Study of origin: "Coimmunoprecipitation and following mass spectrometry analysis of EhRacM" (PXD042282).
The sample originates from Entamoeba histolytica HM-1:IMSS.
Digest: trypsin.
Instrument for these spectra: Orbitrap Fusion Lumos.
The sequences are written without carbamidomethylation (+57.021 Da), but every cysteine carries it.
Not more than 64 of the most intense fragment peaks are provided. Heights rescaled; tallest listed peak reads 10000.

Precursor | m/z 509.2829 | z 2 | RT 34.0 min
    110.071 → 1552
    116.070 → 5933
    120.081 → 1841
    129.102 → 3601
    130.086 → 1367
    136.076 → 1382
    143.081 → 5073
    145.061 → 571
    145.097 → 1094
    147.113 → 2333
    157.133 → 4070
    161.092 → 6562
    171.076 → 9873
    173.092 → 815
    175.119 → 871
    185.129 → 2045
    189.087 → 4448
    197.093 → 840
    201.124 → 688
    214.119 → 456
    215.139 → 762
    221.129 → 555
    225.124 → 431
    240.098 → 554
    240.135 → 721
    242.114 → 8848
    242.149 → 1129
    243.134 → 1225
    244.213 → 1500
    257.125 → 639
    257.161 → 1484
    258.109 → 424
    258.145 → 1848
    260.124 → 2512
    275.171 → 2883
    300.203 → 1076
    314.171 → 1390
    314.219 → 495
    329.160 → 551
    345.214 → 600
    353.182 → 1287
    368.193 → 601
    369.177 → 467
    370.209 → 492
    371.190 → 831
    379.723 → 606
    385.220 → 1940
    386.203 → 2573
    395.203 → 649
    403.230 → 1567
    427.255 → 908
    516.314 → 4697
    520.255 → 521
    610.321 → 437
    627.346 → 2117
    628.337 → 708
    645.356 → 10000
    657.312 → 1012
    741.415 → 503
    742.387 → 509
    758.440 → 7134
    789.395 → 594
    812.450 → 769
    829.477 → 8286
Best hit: STAIELQQK (confidence 0.99)
PTMs: none; Bonds covered: 7 of 8; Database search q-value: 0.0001; Neutral mass: 1016.551 Da; Order not shown by the fragments: S1-T2
Fragment assignments: 129.102 (y1-H2O) | 130.086 (y1-NH3) | 145.097 (internal-TA-CO) | 147.113 (y1) | 157.133 (internal-AI-CO) | 161.092 (a2) | 171.076 (b2-H2O) | 173.092 (internal-TA) | 185.129 (internal-AI) | 189.087 (b2) | 215.139 (internal-IE-CO) | 225.124 (internal-IE-H2O) | 242.114 (b3-H2O) | 242.149 (internal-LQ) | 243.134 (internal-IE) | 257.125 (internal-QQ) | 257.161 (y2-H2O) | 258.145 (y2-NH3) | 260.124 (b3) | 275.171 (y2) | 314.171 (internal-AIE) | 353.182 (internal-ELQ-H2O) | 370.209 (internal-LQQ) | 371.190 (internal-ELQ) | 379.723 (y6++) | 385.220 (y3-H2O) | 386.203 (y3-NH3) | 403.230 (y3) | 427.255 (internal-AIEL) | 516.314 (y4) | 627.346 (y5-H2O) | 645.356 (y5) | 741.415 (y6-NH3) | 758.440 (y6) | 812.450 (y7-NH3) | 829.477 (y7)